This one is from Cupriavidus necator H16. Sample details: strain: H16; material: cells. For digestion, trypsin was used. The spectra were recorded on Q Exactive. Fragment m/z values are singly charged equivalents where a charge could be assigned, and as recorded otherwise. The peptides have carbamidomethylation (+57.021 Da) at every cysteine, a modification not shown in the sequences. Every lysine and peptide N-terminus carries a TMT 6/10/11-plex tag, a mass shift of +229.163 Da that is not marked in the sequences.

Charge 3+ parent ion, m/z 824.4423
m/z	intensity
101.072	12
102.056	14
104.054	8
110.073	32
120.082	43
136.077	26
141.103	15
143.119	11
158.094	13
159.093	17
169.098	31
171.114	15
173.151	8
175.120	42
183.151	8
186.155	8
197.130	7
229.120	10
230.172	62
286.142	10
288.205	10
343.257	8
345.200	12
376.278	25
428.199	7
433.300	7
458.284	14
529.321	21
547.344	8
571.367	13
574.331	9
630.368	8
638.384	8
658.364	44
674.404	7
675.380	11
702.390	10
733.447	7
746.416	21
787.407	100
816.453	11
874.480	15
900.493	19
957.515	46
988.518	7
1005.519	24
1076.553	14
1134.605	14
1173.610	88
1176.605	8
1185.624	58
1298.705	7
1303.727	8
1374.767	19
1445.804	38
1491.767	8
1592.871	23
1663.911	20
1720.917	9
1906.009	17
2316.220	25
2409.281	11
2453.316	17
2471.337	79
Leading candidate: DIAEEIGLDLPAMQATSAQLR
Match probability: 99%
PTMs: only the fixed ones
Molecular formula: C103[13C]4H180N27[15N]O36S
Calculated mass: 2470.2940 Da
Cleavages seen: 17 of 20
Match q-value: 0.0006
Source protein: 3-Hydroxyisobutyrate dehydrogenase (H16_A3004, Q0K7E1)
Peaks accounted for:
101.072	12	immonium Q
102.056	14	immonium E
104.054	8	immonium M
110.073	32	?
120.082	43	?
136.077	26	?
141.103	15	int. PA-CO
143.119	11	int. IG-CO
158.094	13	y1-NH3
159.093	17	?
169.098	31	int. PA
171.114	15	int. IG
173.151	8	?
175.120	42	y1
183.151	8	?
186.155	8	?
197.130	7	?
229.120	10	int. LD
230.172	62	whole tag
286.142	10	int. GLD
288.205	10	y2
343.257	8	?
345.200	12	b1
376.278	25	?
428.199	7	int. PAMQ
433.300	7	?
458.284	14	b2
529.321	21	b3
547.344	8	?
571.367	13	?
574.331	9	y5
630.368	8	a4
638.384	8	?
658.364	44	b4
674.404	7	?
675.380	11	y6
702.390	10	?
733.447	7	?
746.416	21	y7
787.407	100	b5
816.453	11	?
874.480	15	y8
900.493	19	b6
957.515	46	b7
988.518	7	?
1005.519	24	y9
1076.553	14	y10
1134.605	14	?
1173.610	88	y11
1176.605	8	?
1185.624	58	b9
1298.705	7	b10
1303.727	8	?
1374.767	19	?
1445.804	38	?
1491.767	8	?
1592.871	23	?
1663.911	20	?
1720.917	9	?
1906.009	17	?
2316.220	25	?
2409.281	11	?
2453.316	17	?
2471.337	79	?